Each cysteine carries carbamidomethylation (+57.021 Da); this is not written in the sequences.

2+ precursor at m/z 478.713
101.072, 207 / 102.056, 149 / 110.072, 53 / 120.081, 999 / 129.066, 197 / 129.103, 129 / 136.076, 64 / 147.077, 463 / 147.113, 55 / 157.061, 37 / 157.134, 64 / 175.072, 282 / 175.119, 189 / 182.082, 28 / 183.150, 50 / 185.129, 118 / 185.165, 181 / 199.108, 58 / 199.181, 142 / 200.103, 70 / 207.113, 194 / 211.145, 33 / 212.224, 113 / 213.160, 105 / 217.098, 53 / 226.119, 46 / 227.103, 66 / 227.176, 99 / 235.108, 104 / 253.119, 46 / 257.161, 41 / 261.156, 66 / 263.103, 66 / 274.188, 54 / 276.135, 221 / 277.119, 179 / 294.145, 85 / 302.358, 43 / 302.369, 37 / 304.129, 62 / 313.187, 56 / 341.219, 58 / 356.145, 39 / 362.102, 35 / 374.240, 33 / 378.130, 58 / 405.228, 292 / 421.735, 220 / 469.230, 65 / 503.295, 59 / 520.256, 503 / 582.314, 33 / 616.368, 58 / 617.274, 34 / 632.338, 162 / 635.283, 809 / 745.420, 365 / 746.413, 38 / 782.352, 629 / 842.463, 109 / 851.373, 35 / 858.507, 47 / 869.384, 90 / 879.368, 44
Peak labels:
mz,ion
120.08,imm. F
635.28,y5
782.35,y6
520.26,y4
147.08,a2
405.23,y3
175.07,b2
207.11,internal SF-CO
175.12,y1
235.11,internal SF
869.38,y7
294.15,a3
263.10,internal FD
304.13,b3-H2O
378.13,internal FDD
274.19,y2
217.10,internal SF-H2O
257.16,y2-NH3
157.06,b2-H2O
362.10,internal DDM
851.37,y7-H2O
617.27,y5-H2O
Peptide: SSFDDMVR
Confidence in the match: 99%
Modifications: none
Elemental formula: C39H61N11O15S
Calculated monoisotopic mass: 955.4069 Da
Intensity explained: 56%
Backbone bonds with an ion: 7 of 7
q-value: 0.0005
Source protein: NADH-quinone oxidoreductase subunit D (nuoD, Q5ZRU1)
Residues: 387-394
Neutral mass: 955.411 Da
Cleavage: one end was not made by the enzyme
Residues the ladder does not order: none

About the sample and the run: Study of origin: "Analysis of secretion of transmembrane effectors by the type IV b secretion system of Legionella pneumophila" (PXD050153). Source organism: Legionella pneumophila. Protease for the digest: trypsin. Which instrument and fragmentation? Q Exactive and HCD.